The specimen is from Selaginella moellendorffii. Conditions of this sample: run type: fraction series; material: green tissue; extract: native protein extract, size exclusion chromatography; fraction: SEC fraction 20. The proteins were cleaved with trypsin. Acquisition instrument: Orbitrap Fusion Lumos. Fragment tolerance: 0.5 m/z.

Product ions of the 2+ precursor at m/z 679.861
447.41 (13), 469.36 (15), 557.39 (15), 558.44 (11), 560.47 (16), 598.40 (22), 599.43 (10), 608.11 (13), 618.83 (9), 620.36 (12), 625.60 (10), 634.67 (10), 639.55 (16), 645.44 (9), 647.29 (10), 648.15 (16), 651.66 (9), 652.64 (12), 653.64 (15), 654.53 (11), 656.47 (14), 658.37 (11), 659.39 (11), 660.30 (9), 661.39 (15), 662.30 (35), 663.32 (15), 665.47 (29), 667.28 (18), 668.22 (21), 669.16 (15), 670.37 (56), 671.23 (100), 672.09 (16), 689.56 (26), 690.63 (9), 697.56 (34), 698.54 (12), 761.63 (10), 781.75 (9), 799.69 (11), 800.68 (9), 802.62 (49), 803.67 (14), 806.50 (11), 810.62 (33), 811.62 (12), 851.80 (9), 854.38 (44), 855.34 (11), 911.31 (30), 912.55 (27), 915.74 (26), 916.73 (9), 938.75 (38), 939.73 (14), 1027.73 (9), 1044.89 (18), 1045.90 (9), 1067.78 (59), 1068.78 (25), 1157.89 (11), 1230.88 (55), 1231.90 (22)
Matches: {"SNLEILELDNAK": "probable"}
Molecular formula: C58H99N15O22 | Calculated monoisotopic mass: 1357.7089 Da | Matched intensity: 26% | Bond coverage: 8 of 11 | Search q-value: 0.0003
Identified fragments: 447.41 = y4, 560.47 = y5, 689.56 = y6, 802.62 = y7, 915.74 = y8, 1044.89 = y9, 1157.89 = y10, 557.39 = b5, 799.69 = b7, 1027.73 = b9, 671.23 = parent-H2O²⁺, 690.63 = y6 isotope, 803.67 = y7 isotope, 916.73 = y8 isotope, 1045.90 = y9 isotope